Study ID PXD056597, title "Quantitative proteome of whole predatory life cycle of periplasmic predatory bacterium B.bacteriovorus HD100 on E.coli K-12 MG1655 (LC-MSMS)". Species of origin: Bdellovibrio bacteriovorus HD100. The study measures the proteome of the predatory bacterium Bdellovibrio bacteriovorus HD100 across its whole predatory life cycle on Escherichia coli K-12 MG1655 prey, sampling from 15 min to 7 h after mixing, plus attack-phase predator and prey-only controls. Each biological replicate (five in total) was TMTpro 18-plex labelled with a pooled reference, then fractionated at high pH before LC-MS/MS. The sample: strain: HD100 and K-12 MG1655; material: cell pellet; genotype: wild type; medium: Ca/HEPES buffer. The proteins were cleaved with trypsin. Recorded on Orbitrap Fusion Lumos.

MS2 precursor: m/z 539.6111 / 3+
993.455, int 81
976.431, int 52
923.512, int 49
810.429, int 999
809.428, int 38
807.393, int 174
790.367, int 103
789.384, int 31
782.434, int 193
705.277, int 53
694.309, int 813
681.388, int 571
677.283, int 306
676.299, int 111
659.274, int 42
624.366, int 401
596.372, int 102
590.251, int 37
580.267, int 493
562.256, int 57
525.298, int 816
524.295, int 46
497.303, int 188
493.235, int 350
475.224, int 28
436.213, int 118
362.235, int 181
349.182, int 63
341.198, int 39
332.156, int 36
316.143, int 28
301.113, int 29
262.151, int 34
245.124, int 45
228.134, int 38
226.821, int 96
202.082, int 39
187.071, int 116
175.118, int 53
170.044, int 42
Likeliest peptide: [TMTpro]-GYVGEINSGSSSR (99%)
Modifications: a TMTpro tag on the N-terminus; Formula: C61[13C]7H110N18[15N]2O25; Calculated mass: 1615.8127 Da; Precursor mass error: -0.7 ppm; Bonds covered: 12 of 12; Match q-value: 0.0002; Observed mass: 1615.811 Da; Stretches of unproven order: none
Fragment ions:
175.118 → y1
187.071 → GE internal
202.082 → NS internal
228.134 → IN internal
245.124 → y2-NH3
262.151 → y2
332.156 → y3-NH3
349.182 → y3
362.235 → b1
436.213 → y4
475.224 → y5-H2O
493.235 → y5
497.303 → a2
525.298 → b2
562.256 → y6-H2O
580.267 → y6
596.372 → a3
624.366 → b3
676.299 → y7-H2O
677.283 → y7-NH3
681.388 → b4
694.309 → y7
782.434 → a5
789.384 → y8-H2O
790.367 → y8-NH3
807.393 → y8
810.429 → b5
923.512 → b6
976.431 → y10-NH3
993.455 → y10